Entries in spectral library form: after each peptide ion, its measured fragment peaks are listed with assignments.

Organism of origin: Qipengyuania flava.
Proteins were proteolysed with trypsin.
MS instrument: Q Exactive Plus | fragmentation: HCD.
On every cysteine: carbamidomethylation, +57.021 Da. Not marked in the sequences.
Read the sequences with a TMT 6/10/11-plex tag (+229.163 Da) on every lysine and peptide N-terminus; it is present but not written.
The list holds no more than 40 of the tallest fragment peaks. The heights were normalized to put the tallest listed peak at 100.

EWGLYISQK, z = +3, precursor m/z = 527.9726
-----
105.066 ... 6
116.070 ... 3
119.049 ... 8
120.081 ... 11
136.075 ... 100 [Y immonium]
142.085 ... 2
175.155 ... 3
181.060 ... 6
188.159 ... 2
201.122 ... 3 [internal IS]
216.098 ... 6 [internal SQ]
230.169 ... 31 [cleaved tag]
244.157 ... 7 [y(2)-NH3 2+]
248.181 ... 3
249.159 ... 6
264.154 ... 6
331.216 ... 3 [a(1)]
359.211 ... 14 [b(1)]
375.273 ... 3
376.226 ... 2
376.275 ... 67 [y(1)]
487.306 ... 18 [y(2)-NH3]
504.333 ... 30 [y(2)]
532.366 ... 3
545.292 ... 7 [b(2)]
556.328 ... 2
574.331 ... 7
590.362 ... 7
591.269 ... 2
591.365 ... 93 [y(3)]
602.312 ... 68 [b(3)]
687.401 ... 30 [a(4)]
704.448 ... 16 [y(4)]
714.400 ... 3
715.395 ... 99 [b(4)]
719.399 ... 2
747.420 ... 2
839.449 ... 2
850.465 ... 15 [a(5)]
878.461 ... 62 [b(5)]
-----
Assignment confidence: 99%

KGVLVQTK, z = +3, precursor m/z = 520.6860
-----
110.071 ... 19
175.119 ... 7
188.159 ... 6
230.170 ... 61 [cleaved tag]
248.180 ... 26
280.219 ... 14
299.061 ... 23
322.728 ... 19 [b(2) 2+]
358.263 ... 54 [y(1)-H2O]
371.763 ... 15
372.261 ... 60 [b(3) 2+]
376.275 ... 40 [y(1)]
414.805 ... 20
428.309 ... 4
428.805 ... 54 [b(4) 2+]
447.315 ... 8
464.341 ... 14
465.208 ... 6
477.323 ... 36 [y(2)]
478.338 ... 37 [b(5) 2+]
514.680 ... 6 [precursor-H2O 3+]
515.010 ... 15 [precursor-NH3 3+]
542.366 ... 22 [b(6) 2+]
588.353 ... 6 [y(3)-NH3]
605.379 ... 44 [y(3)]
665.938 ... 5
692.947 ... 5
693.446 ... 6
693.951 ... 8
701.465 ... 40
701.963 ... 48
702.463 ... 67
702.966 ... 100
704.452 ... 27 [y(4)]
743.511 ... 8 [b(3)]
817.532 ... 17 [y(5)]
856.600 ... 6 [b(4)]
955.653 ... 5
1241.205 ... 4
1249.821 ... 5
-----
Assignment confidence: 99%

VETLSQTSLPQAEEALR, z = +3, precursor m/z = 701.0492
-----
101.071 ... 10 [Q immonium]
155.081 ... 14
158.092 ... 16 [y(1)-NH3]
175.119 ... 17 [y(1)]
183.148 ... 10
216.098 ... 9 [internal SQ]
226.118 ... 14 [internal PQ]
230.170 ... 20 [cleaved tag]
254.149 ... 14
271.176 ... 29 [y(2)-NH3]
329.237 ... 9 [b(1)]
337.224 ... 14
359.240 ... 8 [y(3)]
365.216 ... 11
371.221 ... 9
376.274 ... 25
380.225 ... 8
457.238 ... 19 [y(8) 2+]
475.343 ... 30
485.774 ... 10
488.281 ... 7 [y(4)]
500.285 ... 12
528.280 ... 8
529.289 ... 11
551.346 ... 17
559.329 ... 29 [b(3)]
574.410 ... 26
672.411 ... 41 [b(4)]
688.359 ... 18 [y(6)]
737.475 ... 28
741.437 ... 12 [b(5)-H2O]
759.440 ... 23 [b(5)]
816.428 ... 9 [y(7)]
887.497 ... 12 [b(6)]
913.472 ... 100 [y(8)]
947.608 ... 7
1026.550 ... 8 [y(9)]
1057.567 ... 17 [b(8)-H2O]
1075.570 ... 12 [b(8)]
1101.684 ... 29
-----
Assignment confidence: 99%